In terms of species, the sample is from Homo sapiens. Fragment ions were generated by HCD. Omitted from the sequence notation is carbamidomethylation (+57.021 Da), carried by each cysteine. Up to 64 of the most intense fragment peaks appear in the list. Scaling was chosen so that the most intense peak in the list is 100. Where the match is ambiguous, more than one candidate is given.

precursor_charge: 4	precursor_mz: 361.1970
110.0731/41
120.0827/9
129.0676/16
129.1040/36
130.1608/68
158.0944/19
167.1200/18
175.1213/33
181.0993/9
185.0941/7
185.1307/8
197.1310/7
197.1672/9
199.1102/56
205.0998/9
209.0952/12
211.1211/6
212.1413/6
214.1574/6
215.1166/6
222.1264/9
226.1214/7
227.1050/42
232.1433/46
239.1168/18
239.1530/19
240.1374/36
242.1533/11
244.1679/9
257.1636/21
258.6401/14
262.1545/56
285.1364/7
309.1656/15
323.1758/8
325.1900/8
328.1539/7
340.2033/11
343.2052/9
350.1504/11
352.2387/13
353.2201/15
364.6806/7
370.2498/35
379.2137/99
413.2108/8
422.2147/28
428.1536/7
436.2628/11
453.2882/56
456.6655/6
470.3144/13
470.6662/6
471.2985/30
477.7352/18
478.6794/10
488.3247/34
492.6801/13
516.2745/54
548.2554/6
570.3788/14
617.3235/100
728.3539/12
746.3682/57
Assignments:
175.1213,y1 +R
232.1433,y2 +G
379.2137,y3 +F
516.2745,y4 +H
258.6401,y4^2+
617.3235,y5 +T
309.1656,y5^2+
746.3682,y6 +E
422.2147,y7^2+ +P
257.1636,b2 +KQ
370.2498,b3 +L
471.2985,b4 +T
158.0944,y1-17
215.1166,y2-17
728.3539,y6-18
364.6806,y6-18^2+
413.2108,y7-18^2+
477.7352,y8-17^2+
239.1530,b2-18
240.1374,b2-17
352.2387,b3-18
353.2201,b3-17
453.2882,b4-18
199.1102,int. PE-28
205.0998,int. FG
209.0952,int. PE-18
211.1211,int. TH-28
214.1574,int. QL-28
226.1214,int. QP
227.1050,int. PE
239.1168,int. TH
242.1533,int. QL
285.1364,int. HF
328.1539,int. PET
110.0731,immonium H
120.0827,immonium F
Best candidate: KQLTQPETHFGR [confident]
Modifications: none | Precursor mass error: +8.0 ppm | Intensity explained: 70% | Bond coverage: 10 of 11 | Order not fixed by the main ion series: K1-Q2